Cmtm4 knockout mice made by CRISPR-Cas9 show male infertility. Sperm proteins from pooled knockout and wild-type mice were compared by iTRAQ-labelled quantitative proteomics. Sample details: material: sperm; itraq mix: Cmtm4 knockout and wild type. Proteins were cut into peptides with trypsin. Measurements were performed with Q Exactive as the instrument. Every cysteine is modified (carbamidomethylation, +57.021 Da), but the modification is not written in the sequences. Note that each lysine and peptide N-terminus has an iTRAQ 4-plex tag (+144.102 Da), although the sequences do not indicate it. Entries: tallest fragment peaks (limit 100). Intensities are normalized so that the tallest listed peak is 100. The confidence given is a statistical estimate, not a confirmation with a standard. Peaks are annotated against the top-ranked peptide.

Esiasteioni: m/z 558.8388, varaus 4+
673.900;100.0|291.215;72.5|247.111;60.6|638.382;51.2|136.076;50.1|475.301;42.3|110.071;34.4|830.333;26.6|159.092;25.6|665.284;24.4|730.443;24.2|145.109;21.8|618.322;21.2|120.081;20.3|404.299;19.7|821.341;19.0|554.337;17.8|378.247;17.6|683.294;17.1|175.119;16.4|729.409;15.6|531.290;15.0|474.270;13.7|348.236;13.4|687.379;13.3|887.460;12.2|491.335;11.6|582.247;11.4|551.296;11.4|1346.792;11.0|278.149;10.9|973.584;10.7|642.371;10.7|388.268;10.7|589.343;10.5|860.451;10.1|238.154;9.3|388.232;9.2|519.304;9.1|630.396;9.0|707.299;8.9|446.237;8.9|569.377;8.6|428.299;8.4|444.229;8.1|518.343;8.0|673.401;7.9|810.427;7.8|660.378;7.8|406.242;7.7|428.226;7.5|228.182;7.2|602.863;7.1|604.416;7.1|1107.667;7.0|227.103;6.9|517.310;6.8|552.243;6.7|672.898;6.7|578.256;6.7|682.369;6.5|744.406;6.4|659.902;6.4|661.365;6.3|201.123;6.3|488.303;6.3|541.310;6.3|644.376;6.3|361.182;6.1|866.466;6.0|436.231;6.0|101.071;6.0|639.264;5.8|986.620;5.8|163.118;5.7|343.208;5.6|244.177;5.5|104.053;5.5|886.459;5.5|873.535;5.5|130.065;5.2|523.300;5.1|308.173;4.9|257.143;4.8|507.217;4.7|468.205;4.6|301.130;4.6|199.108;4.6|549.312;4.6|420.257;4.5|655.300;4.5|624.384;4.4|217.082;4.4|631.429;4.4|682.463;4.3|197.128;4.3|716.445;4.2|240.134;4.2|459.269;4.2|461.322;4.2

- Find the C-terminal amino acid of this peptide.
  It is lysine (K).

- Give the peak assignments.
  291.215 (y1); 378.247 (y2); 475.301 (y3); 238.154 (y3++); 589.343 (y4); 660.378 (y5); 361.182 (b2); 474.270 (b3); 1107.667 (b9); 554.337 (b9++); 602.863 (b10++); 638.382 (b11++); 1346.792 (b12); 673.900 (b12++); 730.443 (b13++); 642.371 (y5-H2O); 240.134 (internal APA); 145.109 (cleaved tag)

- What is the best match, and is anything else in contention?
  #1 SELPIRPVAPAALLANPSK, 99%

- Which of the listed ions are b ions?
  b2, b3, b9, b10, b11, b12 and b13.